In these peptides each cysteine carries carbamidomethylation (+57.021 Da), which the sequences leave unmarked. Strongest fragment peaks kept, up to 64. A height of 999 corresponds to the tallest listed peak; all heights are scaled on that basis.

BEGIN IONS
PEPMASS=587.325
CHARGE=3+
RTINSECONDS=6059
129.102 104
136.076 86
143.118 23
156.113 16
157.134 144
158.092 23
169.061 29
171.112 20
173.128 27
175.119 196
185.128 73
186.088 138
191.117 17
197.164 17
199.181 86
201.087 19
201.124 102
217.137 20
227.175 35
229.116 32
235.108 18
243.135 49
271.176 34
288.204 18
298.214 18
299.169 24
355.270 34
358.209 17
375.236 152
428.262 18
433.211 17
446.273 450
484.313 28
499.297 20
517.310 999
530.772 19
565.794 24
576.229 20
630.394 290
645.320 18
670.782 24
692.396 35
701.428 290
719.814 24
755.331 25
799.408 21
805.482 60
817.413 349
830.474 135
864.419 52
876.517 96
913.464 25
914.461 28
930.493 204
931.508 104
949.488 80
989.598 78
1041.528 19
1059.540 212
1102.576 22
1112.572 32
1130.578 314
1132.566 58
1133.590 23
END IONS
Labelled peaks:
175.119 y_1 +R
288.204 y_2 +L
375.236 y_3 +S
446.273 y_4 +A
517.310 y_5 +A
630.394 y_6 +I
701.428 y_7 +A
830.474 y_8 +E
355.270 b_3 +KLL
484.313 b_4 +E
817.413 b_7 +SMD
930.493 b_8 +L
1059.540 b_9 +E
1130.578 b_10 +A
565.794 b_10²⁺
158.092 y_1-NH3
271.176 y_2-NH3
358.209 y_3-NH3
428.262 y_4-H2O
499.297 y_5-H2O
799.408 b_7-H2O
913.464 b_8-NH3
1041.528 b_9-H2O
1112.572 b_10-H2O
1102.576 a_10
157.134 internal-AI-CO
173.128 internal-SL-CO
185.128 internal-AI
199.181 internal-LL-CO
201.087 internal-EA
201.124 internal-SL
227.175 internal-LL
229.116 internal-DL
243.135 internal-LE
914.461 b_8-NH3 M+1
Putative IDs:
1. KLLESMDLEAIAASLR - confident
Mods: none; Chemical formula: C76H134N20O25S; Cleavages seen: 11 of 15; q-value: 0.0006; Protein: DNA-directed RNA polymerase subunit beta' (rpoC, A0A3G8M113); Residues: 190-205; Order taken from the database: K1-L3, S5-D7

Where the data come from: Sample origin: Methylocystis hydrogenophila. Experimental condition: strain: SC2; material: cells. Cleavage enzyme: trypsin. Tandem mass spectra were obtained on Q Exactive.